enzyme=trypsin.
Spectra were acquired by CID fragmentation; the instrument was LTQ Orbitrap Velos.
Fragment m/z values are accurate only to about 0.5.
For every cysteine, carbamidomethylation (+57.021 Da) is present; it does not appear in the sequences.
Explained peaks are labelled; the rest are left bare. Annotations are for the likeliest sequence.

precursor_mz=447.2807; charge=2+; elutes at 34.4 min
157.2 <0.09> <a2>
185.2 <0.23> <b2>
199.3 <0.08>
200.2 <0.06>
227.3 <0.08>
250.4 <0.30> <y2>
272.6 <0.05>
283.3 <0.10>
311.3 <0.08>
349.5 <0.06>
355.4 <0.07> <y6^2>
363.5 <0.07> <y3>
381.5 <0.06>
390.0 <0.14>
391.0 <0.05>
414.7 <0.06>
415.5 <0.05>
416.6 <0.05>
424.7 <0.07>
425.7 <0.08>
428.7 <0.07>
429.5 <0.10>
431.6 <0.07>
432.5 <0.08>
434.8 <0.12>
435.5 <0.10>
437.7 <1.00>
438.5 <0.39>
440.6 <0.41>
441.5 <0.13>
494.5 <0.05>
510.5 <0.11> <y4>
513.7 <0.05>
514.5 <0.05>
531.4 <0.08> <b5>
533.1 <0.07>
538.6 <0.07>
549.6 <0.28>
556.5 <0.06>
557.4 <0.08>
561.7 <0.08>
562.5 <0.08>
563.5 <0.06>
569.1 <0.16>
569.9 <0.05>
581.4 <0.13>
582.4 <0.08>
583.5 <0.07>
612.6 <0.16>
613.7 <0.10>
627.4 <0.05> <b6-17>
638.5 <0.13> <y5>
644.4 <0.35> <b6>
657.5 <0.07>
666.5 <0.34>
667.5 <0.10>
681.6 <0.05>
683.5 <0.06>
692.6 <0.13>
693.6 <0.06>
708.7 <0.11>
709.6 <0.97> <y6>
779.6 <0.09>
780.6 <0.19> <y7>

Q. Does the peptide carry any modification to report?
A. Yes, namely a heavy SILAC label on K8.

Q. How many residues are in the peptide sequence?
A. The peptide has 8 residues.

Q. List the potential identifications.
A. LAAQFIPK[Label:13C(6)]
Reliability: very strong, 99%

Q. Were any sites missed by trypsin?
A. Zero.

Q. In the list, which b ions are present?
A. b2, b5 and b6.

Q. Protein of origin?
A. Apoptosis inhibitor 5 (API5, Q9BZZ5), residues 44 to 51.